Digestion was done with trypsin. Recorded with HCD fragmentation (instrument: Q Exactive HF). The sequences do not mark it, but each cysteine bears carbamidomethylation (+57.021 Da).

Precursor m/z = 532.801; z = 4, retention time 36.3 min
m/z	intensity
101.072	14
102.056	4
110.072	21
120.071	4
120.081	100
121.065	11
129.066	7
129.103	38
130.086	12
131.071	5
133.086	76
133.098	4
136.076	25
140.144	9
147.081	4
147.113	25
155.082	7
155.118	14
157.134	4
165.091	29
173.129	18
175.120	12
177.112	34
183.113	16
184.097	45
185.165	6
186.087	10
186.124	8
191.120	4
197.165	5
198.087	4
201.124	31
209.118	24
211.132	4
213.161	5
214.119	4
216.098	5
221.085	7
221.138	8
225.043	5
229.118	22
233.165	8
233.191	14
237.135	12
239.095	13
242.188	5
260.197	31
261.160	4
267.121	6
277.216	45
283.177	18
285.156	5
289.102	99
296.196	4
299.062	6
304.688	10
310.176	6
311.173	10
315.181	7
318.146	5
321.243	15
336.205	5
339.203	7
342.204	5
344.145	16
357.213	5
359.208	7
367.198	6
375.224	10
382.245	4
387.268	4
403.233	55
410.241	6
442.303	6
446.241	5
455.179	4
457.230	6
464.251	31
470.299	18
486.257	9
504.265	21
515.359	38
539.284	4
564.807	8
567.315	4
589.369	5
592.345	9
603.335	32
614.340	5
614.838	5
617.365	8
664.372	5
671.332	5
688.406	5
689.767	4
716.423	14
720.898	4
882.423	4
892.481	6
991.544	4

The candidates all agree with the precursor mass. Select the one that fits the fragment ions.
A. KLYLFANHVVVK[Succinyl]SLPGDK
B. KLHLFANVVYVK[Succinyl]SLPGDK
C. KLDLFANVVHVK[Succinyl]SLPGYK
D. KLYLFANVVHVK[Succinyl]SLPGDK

Answer: C
Ion matches (b and y): 4 for A, 5 for B, 15 for C and 4 for D.

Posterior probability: 99%
Annotated peaks: 110.072 (immonium H), 120.081 (immonium F), 129.103 (y1-H2O), 130.086 (y1-NH3), 136.076 (immonium Y), 147.081 (y2-NH3 2+), 147.113 (y1), 242.188 (b2), 285.156 (internal ANV), 310.176 (y2), 318.146 (internal PGY), 336.205 (internal VVH), 339.203 (b3-H2O), 342.204 (internal LDL), 357.213 (b3), 367.198 (y3), 442.303 (a4), 446.241 (y4-H2O), 464.251 (y4), 470.299 (b4), 564.807 (y9 2+), 589.369 (a5), 614.340 (y10 2+), 614.838 (y10 2+ isotope), 617.365 (b5), 664.372 (y6), 688.406 (b6), 720.898 (y12 2+), 892.481 (y7), 991.544 (y8)